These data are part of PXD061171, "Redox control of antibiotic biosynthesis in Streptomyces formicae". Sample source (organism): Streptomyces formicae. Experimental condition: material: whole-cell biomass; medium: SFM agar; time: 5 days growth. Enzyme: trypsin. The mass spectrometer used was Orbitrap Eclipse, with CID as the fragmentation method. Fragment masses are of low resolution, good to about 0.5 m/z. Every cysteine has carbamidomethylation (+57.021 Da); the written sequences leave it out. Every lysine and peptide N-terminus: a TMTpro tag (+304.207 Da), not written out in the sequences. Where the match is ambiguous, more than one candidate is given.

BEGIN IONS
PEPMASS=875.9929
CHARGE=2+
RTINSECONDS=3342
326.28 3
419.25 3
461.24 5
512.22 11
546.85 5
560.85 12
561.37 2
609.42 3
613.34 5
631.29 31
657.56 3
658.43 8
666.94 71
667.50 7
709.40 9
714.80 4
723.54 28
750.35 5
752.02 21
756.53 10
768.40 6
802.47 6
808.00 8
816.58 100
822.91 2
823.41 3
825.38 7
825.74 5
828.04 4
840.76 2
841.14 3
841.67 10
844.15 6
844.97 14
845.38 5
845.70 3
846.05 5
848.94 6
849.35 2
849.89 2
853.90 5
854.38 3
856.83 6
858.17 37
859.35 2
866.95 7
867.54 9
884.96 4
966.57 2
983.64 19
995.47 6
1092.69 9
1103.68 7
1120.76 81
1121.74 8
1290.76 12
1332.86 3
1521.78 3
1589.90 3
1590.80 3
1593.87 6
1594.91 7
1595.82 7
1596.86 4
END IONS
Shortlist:
1) RPVVINHPDLGET - firm
Molecular formula: C71[13C]7H128N20[15N]2O23 | Theoretical neutral mass: 1749.9698 Da | Precursor error: +0.8 ppm | Share of listed intensity explained: 65% | Cleavages seen: 9 of 12 | From protein: Dihydrolipoamide acetyltransferase component of pyruvate dehydrogenase complex (KY5_2166, A0A291Q6W9) | Protein positions: 533-545 | Specificity: one end was not made by the enzyme | Residues whose order the peaks leave open: P2-V3, I5-N6, P8-D9
Fragment annotation: 419.25 y4, 461.24 b1, 560.85 b7^2, 613.34 y6-18, 631.29 y6, 657.56 b3, 666.94 b9^2, 723.54 b10^2, 750.35 y7-18, 752.02 b11^2, 756.53 b4, 768.40 y7, 816.58 b12^2, 841.67 a5, 966.57 b6-17, 983.64 b6, 995.47 y9, 1092.69 a7, 1103.68 b7-17, 1120.76 b7, 1121.74 b7 iso1, 1290.76 y12, 1332.86 b9